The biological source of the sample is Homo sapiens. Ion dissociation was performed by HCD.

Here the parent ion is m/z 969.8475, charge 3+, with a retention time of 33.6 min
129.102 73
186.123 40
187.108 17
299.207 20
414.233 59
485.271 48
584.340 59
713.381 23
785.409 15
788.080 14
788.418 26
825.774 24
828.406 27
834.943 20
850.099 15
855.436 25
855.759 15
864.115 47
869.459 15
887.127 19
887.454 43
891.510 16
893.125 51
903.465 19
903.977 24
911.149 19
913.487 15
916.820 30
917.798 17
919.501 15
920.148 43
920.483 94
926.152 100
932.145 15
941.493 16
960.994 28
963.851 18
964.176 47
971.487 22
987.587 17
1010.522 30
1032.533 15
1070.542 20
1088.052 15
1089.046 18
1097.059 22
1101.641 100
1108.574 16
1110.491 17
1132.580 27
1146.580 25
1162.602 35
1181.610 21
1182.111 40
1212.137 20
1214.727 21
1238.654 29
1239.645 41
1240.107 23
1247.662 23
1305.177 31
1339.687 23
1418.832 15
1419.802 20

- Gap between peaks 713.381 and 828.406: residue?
  The gap is 115.025, which matches aspartate (D), residue mass 115.027.

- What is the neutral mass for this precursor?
  2906.521 Da, found by subtracting 1.00728 from the m/z and multiplying the difference by 3.

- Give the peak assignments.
  - 987.587: y9
- 1239.645: y11 +HD
- 919.501: y18^2
- 1162.602: y22^2
- 1212.137: y23^2 +V
- 1247.662: y24^2 +A
- 1305.177: y25^2 +D
- 299.207: b3 +LGK
- 414.233: b4 +D
- 485.271: b5 +A
- 584.340: b6 +V
- 713.381: b7 +E
- 828.406: b8 +D
- 941.493: b9 +L
- 1070.542: b10 +E
- 785.409: b16^2
- 834.943: b17^2 +V
- 903.465: b18^2 +H
- 960.994: b19^2 +D
- 1010.522: b20^2 +V
- 1181.610: b23^2 +KDV
- 1238.654: y24-18^2
- 963.851: precursor-18^3
- 964.176: precursor-17^3
- 1182.111: b23^2+i

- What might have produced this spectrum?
  LGKDAVEDLESVGKGAVHDVKDVLDSVL - secure, 99%

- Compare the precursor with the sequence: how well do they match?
  The computed m/z is 969.8485; the error is therefore -1.0 ppm.

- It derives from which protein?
  Dermcidin (DCD, P81605), residues 83 to 110.